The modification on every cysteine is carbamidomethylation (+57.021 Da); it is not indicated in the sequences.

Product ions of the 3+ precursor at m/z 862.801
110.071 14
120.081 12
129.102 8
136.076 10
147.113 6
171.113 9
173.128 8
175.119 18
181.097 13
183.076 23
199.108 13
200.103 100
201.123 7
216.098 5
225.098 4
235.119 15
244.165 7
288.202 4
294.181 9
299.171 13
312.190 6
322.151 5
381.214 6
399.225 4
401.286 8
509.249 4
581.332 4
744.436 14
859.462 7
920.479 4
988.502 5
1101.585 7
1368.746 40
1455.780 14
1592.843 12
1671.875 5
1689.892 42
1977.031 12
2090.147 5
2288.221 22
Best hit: AQVPTISVTPHSPGLLEDSLQQLR - 99%
PTMs: none
Formula: C113H188N32O37
Calculated mass: 2585.3813 Da
Bond coverage: 13 of 23
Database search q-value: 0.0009
Order not fixed by the main ion series: A1-Q2, P4-I6, S7-T9, P13-L15, S19-Q22
Peak annotations:
110.071 14 immonium H
120.081 12 ?
129.102 8 ?
136.076 10 ?
147.113 6 ?
171.113 9 GL internal
173.128 8 IS-CO internal
175.119 18 y1
181.097 13 PT-H2O internal
183.076 23 b2-NH3
199.108 13 PT internal
200.103 100 b2
201.123 7 IS internal
216.098 5 ?
225.098 4 HS internal
235.119 15 PH internal
244.165 7 ?
288.202 4 y2
294.181 9 PTI-H2O internal
299.171 13 b3
312.190 6 PTI internal
322.151 5 PHS internal
381.214 6 ?
399.225 4 PTIS internal
401.286 8 ?
509.249 4 ?
581.332 4 ?
744.436 14 y6
859.462 7 y7
920.479 4 ?
988.502 5 y8
1101.585 7 y9
1368.746 40 y12
1455.780 14 y13
1592.843 12 y14
1671.875 5 y15-H2O
1689.892 42 y15
1977.031 12 y18
2090.147 5 ?
2288.221 22 y21

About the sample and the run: Species listed for the study: Spodoptera frugiperda and Trichoplusia ni. The proteins were cleaved with trypsin. Fragment m/z values are singly charged equivalents where a charge could be assigned, and as recorded otherwise.